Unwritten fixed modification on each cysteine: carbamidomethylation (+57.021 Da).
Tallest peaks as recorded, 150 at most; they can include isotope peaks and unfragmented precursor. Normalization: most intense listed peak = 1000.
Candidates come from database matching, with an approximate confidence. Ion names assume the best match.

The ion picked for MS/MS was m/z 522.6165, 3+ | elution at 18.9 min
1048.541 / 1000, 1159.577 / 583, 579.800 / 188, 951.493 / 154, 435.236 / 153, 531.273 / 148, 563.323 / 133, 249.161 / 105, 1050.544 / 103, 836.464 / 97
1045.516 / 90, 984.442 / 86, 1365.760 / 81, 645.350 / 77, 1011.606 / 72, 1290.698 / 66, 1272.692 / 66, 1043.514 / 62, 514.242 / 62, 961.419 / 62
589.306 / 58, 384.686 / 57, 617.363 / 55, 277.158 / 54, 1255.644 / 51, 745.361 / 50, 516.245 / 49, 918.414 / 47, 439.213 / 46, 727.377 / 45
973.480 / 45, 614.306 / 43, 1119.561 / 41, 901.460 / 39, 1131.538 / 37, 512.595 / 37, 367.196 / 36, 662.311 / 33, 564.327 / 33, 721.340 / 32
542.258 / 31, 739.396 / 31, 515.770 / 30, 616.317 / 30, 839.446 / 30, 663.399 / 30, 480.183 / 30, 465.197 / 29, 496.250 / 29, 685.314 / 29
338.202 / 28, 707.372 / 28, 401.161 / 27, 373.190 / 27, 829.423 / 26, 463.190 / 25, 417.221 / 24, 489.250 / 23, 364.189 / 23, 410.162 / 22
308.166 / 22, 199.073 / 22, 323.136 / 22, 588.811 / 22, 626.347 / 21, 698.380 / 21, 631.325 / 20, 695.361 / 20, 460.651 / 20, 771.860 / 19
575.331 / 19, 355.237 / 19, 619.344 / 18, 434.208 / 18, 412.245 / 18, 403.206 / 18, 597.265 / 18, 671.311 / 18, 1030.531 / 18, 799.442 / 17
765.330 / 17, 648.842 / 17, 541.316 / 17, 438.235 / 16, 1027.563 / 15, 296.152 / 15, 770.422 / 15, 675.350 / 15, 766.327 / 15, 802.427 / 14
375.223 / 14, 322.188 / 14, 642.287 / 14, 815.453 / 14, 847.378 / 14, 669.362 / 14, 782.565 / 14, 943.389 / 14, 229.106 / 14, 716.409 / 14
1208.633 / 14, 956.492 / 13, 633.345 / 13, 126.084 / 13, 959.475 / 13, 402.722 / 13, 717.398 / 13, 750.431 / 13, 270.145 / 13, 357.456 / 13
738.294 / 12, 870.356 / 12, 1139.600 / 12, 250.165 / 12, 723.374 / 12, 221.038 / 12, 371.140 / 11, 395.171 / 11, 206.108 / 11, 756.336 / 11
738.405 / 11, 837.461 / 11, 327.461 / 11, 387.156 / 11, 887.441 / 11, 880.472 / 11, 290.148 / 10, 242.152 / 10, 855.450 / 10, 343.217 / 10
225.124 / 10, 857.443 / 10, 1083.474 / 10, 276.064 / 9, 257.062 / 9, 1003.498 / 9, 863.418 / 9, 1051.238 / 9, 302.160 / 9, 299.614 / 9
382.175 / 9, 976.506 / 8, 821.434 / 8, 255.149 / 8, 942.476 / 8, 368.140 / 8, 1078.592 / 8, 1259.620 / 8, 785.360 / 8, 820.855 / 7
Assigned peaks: 435.236 -> y3 +PYR, 563.323 -> y4 +K, 375.223 -> y6²⁺ +SV, 836.464 -> y7 +S, 951.493 -> y8 +D, 1048.541 -> y9 +P, 588.811 -> y10²⁺ +Q, 645.350 -> y11²⁺ +I, 277.158 -> b2 +YL, 1003.498 -> b9, 1030.531 -> y9-H2O, 515.770 -> y9-H2O²⁺, 1159.577 -> y10-NH3, 579.800 -> y10-H2O²⁺, 249.161 -> a2, 242.152 -> int. IQ, 355.237 -> int. LIQ, 250.165 -> a2 13C, 564.327 -> y4 13C, 837.461 -> y7 13C
Peptide matches:
- YLIQPDSSVKPYR - 99%
Mods: none
Monoisotopic mass: 1564.8249 Da
Mass error: +1.7 ppm
Explained intensity: 45%
Source protein: Fibrinogen beta chain (FGB, P02675)
Position in protein: 255-267

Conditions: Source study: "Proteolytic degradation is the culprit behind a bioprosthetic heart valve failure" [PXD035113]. Organism: Homo sapiens. enzyme=trypsin. Tandem mass spectra were obtained on maXis.